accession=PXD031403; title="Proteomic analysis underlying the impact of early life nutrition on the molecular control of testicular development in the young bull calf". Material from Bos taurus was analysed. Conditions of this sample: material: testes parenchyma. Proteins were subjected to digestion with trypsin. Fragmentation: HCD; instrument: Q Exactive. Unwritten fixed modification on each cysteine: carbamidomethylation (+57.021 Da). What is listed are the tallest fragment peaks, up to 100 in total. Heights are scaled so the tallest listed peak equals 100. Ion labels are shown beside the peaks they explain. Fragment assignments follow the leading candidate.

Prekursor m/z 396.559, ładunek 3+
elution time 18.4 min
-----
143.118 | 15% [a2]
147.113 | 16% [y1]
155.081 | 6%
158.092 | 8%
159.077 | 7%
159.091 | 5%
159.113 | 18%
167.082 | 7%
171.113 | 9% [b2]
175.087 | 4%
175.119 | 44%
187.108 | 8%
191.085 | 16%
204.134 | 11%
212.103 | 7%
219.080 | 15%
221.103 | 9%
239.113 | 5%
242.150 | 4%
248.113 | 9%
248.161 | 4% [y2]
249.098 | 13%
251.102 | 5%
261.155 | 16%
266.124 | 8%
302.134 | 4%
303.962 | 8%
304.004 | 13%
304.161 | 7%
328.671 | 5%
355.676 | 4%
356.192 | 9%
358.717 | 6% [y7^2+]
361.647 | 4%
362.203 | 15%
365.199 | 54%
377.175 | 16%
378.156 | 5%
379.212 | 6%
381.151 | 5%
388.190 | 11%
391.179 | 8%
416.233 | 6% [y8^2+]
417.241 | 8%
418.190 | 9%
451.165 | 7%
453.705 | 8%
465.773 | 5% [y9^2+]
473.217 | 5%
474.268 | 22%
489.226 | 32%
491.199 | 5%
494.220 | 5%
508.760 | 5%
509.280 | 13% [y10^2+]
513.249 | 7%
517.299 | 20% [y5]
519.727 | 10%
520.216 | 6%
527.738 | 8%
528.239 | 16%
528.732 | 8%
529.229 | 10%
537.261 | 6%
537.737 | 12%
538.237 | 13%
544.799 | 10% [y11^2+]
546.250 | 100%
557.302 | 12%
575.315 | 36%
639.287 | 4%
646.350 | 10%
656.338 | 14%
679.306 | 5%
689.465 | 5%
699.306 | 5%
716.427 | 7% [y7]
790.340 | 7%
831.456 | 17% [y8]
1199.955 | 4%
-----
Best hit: VASVDAKPTATK - 90%
Molecular formula: C51H90N14O18; Theoretical neutral mass: 1186.6558 Da; Share of listed intensity explained: 14%; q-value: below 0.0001